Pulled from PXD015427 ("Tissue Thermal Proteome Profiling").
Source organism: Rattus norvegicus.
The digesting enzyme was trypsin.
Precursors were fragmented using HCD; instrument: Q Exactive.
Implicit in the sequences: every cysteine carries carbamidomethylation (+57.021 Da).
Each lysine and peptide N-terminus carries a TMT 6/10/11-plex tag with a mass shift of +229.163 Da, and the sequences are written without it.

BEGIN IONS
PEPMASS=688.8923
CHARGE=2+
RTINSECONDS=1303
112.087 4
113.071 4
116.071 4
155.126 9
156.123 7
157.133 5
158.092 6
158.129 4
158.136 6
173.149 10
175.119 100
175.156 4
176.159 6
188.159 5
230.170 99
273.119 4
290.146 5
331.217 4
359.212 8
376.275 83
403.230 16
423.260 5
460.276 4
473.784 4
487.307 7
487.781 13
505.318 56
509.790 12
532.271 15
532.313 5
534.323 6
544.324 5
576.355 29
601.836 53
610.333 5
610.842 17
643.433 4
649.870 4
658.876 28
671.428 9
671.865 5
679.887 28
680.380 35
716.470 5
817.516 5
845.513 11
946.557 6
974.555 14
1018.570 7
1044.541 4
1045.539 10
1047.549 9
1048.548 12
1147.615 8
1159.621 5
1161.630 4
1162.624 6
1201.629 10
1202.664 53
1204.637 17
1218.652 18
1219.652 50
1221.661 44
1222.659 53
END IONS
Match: EKEELDR
ID confidence: 60%
Alternatives: EKEEIDR (35%)
I/L variants: identical fragment masses.
Neutral mass: 1375.770 Da
Fragment assignments under the best match: 175.119 y1; 230.170 cleaved tag; 1202.664 b6; 601.836 b6++; 680.380 prec-NH3++; 679.887 prec-H2O++; 403.230 y3; 532.271 y4; 974.555 b4; 487.781 b4++; 509.790 y6++; 845.513 b3; 359.212 b1; 1018.570 y6; 158.092 y1-NH3; 946.557 a4; 817.516 a3; 544.324 b5++; 290.146 y2; 716.470 b2; 112.087 R-NH3 immonium; 273.119 y2-NH3; 331.217 a1